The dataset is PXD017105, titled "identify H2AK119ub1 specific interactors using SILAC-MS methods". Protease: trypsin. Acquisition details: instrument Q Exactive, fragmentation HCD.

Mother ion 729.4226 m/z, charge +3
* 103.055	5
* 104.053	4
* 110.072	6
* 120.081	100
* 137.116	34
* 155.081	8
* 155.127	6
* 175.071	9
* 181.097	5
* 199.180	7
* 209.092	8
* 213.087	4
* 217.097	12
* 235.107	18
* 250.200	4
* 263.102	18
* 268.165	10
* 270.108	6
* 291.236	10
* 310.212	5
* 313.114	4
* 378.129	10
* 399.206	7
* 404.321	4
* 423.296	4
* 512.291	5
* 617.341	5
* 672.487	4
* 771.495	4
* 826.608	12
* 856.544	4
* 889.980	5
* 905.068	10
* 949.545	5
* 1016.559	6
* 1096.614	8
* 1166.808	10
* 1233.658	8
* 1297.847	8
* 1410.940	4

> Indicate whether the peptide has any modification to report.
Yes, modified as follows: a heavy SILAC label on K12, a heavy SILAC label on K18 and a heavy SILAC label on K19.

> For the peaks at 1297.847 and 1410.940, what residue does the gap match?
Measured gap 113.093 versus residue mass 113.084: a match to leucine or isoleucine (L/I).

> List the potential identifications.
FDDPGLMLMGFK[+8.0142]PLVLLK[+8.0142]K[+8.0142]
Match confidence: 99%

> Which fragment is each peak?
{"104.053": "M immonium", "120.081": "F immonium", "137.116": "y1-H2O+", "155.081": "int PG", "155.127": "y1+", "213.087": "int DP", "235.107": "a2+", "250.200": "int LK[+8.0142]", "263.102": "b2+", "268.165": "int PGL", "270.108": "int DPG", "291.236": "y2+", "310.212": "int PLV", "378.129": "b3+", "399.206": "int PGLM", "404.321": "y3+", "423.296": "int PLVL", "512.291": "int PGLML", "672.487": "int PLVLLK[+8.0142]", "771.495": "y13++", "826.608": "y7+", "856.544": "y15++", "905.068": "y16++", "1166.808": "y10+", "1297.847": "y11+", "1410.940": "y12+"}

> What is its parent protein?
X-ray repair cross-complementing protein 6 (XRCC6, P12956), residues 340 to 358.